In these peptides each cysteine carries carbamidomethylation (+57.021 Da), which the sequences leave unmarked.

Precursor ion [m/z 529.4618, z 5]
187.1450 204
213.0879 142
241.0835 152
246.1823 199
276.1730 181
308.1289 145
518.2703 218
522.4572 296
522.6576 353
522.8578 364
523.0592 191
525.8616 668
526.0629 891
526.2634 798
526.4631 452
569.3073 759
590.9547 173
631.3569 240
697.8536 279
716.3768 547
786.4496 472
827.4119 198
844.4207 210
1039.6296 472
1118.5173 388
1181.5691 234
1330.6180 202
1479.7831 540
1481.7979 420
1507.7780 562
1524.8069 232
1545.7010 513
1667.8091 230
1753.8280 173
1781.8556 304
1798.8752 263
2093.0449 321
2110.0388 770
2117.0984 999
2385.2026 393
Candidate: EEFKPNKPKPCGLCNQFGHEVK
Confidence in the match: 90%
Modified residues: only the fixed ones | Monoisotopic mass: 2642.2734 Da | Error: -0.3 ppm | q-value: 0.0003 | Organism: Homo sapiens | Neutral mass: 2642.273 Da | Order taken from the database: F3-K4, P5-K7, P8-K9, P10-L13, C14-Q16, G18-E20, V21-K22
Peak identities: 241.0835 b2-H2O, 246.1823 y2, 276.1730 internal FK, 525.8616 parent-H2O 5+, 526.0629 parent-NH3 5+, 526.2634 parent-NH3 5+ M+1, 526.4631 parent-NH3 5+ M+2, 569.3073 y5, 590.9547 y15 3+, 697.8536 b12-H2O 2+, 716.3768 y6, 827.4119 y7-NH3, 1118.5173 y9, 1507.7780 b13-H2O, 1545.7010 y13, 1667.8091 b14-H2O, 1753.8280 y15-NH3, 1781.8556 b15-H2O, 2110.0388 y18, 2385.2026 y20

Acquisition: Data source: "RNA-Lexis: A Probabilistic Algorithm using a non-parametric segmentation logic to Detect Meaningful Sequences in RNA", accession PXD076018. The sample derives from Homo sapiens. The peptides result from digestion with trypsin. Recorded on Orbitrap Exploris 480. Fragments with a clear isotope pattern were recalculated as singly charged ions.